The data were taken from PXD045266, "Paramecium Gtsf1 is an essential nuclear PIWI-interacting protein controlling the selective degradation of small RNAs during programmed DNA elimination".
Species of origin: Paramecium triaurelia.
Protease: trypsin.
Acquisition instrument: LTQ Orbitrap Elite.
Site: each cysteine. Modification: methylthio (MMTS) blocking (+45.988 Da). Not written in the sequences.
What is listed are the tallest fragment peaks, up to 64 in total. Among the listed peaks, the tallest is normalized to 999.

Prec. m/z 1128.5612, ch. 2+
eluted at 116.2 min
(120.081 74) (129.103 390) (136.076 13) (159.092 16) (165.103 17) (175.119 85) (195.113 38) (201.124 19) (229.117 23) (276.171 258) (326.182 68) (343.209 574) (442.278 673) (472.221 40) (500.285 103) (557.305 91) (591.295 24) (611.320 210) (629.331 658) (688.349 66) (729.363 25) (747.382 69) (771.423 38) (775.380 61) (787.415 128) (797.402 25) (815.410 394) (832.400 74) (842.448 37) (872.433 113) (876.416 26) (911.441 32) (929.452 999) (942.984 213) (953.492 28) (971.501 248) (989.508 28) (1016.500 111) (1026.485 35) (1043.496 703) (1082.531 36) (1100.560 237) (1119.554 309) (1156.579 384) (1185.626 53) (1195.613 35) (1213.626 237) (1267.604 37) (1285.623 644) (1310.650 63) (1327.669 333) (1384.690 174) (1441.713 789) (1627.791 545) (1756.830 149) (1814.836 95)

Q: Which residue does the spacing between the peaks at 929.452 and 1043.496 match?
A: The step is 114.044; asparagine (N) has residue mass 114.043 and matches it.

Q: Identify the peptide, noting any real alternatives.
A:
#1 [Gln->pyro-Glu]-QIFKEWGVEINPGSMDVPAR (prob. 0.99)

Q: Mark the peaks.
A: immonium F at 120.08 | immonium W at 159.09 | y1 at 175.12 | int VE-CO at 201.12 | int VE at 229.12 | int FK at 276.17 | y3-NH3 at 326.18 | y3 at 343.21 | y4 at 442.28 | int EWGV at 472.22 | b4 at 500.29 | y5 at 557.31 | int FKEW at 591.30 | b5-H2O at 611.32 | b5 at 629.33 | y6 at 688.35 | y7 at 775.38 | a6 at 787.42 | b6-H2O at 797.40 | b6 at 815.41 | y8 at 832.40 | b7 at 872.43 | y9-H2O at 911.44 | y9 at 929.45 | b8-H2O at 953.49 | b8 at 971.50 | y18^2+ at 1016.50 | y10 at 1043.50 | b9-H2O at 1082.53 | prec-H2O^2+ at 1119.55 | y11 at 1156.58 | a10 at 1185.63 | b10-H2O at 1195.61 | b10 at 1213.63 | y12-H2O at 1267.60 | y12 at 1285.62 | b11-NH3 at 1310.65 | b11 at 1327.67 | y13 at 1384.69 | y14 at 1441.71 | y15 at 1627.79 | y16 at 1756.83 | b16 at 1814.84